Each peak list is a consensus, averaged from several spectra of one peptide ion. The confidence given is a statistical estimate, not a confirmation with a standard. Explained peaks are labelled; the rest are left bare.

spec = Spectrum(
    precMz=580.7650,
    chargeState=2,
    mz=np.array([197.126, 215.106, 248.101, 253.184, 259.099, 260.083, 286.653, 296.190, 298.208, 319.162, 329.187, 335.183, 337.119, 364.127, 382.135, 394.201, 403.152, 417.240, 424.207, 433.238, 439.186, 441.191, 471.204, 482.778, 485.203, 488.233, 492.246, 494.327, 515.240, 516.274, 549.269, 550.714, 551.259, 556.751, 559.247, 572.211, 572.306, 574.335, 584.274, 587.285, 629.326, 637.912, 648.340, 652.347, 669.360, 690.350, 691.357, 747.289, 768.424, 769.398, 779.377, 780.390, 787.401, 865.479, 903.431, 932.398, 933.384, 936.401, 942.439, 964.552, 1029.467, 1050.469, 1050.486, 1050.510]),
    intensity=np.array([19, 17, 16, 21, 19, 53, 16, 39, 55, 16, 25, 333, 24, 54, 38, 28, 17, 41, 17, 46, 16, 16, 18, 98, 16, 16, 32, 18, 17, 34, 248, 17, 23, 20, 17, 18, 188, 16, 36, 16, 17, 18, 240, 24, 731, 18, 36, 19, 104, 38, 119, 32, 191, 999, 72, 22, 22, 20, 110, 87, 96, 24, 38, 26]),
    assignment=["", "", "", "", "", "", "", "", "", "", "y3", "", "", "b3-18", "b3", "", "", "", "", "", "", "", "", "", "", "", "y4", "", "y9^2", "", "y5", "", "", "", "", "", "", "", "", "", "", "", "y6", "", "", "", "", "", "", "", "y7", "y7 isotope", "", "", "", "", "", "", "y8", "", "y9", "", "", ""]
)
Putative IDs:
  MSYMVGYGPR - 0.99
Modifications: none; Theoretical neutral mass: 1159.5154 Da; Cleavages seen: 7 of 9

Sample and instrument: Source organism: Zea mays. How were the ions fragmented? By CID.